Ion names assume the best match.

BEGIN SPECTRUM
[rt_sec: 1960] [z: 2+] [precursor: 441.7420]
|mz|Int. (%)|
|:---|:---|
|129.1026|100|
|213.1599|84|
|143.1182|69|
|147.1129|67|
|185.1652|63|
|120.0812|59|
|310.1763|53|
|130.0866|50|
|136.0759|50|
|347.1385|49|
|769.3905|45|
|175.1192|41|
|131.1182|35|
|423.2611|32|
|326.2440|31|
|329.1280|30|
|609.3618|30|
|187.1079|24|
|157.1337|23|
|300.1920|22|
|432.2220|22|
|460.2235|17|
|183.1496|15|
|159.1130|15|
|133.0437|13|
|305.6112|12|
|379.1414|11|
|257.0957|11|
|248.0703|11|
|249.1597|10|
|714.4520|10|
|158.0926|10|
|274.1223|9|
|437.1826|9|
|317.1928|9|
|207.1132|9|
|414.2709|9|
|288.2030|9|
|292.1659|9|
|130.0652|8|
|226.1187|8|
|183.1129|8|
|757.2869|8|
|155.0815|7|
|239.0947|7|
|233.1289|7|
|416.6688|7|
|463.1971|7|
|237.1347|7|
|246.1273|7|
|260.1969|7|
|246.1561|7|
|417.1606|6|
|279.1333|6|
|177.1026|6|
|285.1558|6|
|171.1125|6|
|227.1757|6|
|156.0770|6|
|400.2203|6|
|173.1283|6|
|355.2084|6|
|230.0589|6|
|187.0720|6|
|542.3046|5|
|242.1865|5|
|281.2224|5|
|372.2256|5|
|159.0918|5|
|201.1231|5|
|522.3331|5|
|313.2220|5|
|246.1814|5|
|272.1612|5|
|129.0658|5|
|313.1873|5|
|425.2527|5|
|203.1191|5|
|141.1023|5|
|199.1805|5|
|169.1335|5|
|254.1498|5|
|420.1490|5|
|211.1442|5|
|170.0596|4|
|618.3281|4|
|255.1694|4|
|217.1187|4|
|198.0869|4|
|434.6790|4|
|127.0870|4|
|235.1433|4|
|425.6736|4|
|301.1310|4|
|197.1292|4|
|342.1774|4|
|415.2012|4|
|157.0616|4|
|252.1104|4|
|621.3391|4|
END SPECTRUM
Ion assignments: y1 at 147.11, y2 at 310.18, y3 at 423.26, y4 at 522.33, y5 at 609.36, y6 at 769.39, b2 at 274.12, b4 at 460.22, y1-H2O at 129.10, y1-NH3 at 130.09, y2-H2O at 292.17, a2 at 246.13, SVL internal at 300.19, C[+57.0215]SV-H2O internal at 329.13, C[+57.0215]SV internal at 347.14, imm C(cam) at 133.04, imm Y at 136.08
Likeliest peptide: IC[+57.0215]SVLYK
How sure: firm, 99%
Competing matches: none
PTMs: carbamidomethylation on C2 | Precursor mass error: +1.6 ppm | Bond coverage: 6 of 6 | Precursor neutral mass: 881.469 Da | Order not shown by the fragments: none

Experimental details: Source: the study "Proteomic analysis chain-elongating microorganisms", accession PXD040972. Conditions of this sample: organism: Clostridium kluyveri-dominated enrichment culture; material: cell pellet; medium: mineral medium. The sample was digested using trypsin. Fragmentation by HCD; spectra measured on Q Exactive.